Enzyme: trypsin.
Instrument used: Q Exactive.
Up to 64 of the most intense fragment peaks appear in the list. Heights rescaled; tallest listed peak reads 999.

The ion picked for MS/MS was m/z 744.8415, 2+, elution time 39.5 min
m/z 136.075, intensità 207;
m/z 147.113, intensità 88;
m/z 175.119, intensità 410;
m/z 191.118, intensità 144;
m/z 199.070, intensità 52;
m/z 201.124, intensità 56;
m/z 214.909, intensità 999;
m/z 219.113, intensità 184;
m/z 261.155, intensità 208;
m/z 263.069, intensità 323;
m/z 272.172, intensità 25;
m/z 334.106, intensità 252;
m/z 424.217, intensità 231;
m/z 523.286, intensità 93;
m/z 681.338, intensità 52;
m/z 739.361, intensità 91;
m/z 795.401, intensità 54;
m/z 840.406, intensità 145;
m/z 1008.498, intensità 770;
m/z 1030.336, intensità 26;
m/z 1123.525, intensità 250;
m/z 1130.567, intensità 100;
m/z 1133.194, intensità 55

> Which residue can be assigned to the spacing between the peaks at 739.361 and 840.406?
A gap of 101.045 fits threonine (T), residue mass 101.048.

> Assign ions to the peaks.
147.11  y1 +K
261.16  y2 +N
424.22  y3 +Y
523.29  y4 +V
739.36  y6 +SE
840.41  y7 +T
1008.50  y9 +PA
1123.53  y10 +D
219.11  b2 +FA
191.12  a2
263.07  int(M[+15.9949]D)
334.11  int(AM[+15.9949]D)
136.08  imm(Y)

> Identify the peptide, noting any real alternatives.
1. FAM[+15.9949]DPATSEVYNK: confident, 99%

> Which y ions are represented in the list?
y1, y2, y3, y4, y6, y7, y9 and y10.

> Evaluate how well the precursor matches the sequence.
theoretical_mz=744.8374; error=+5.5 ppm.

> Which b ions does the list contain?
b2.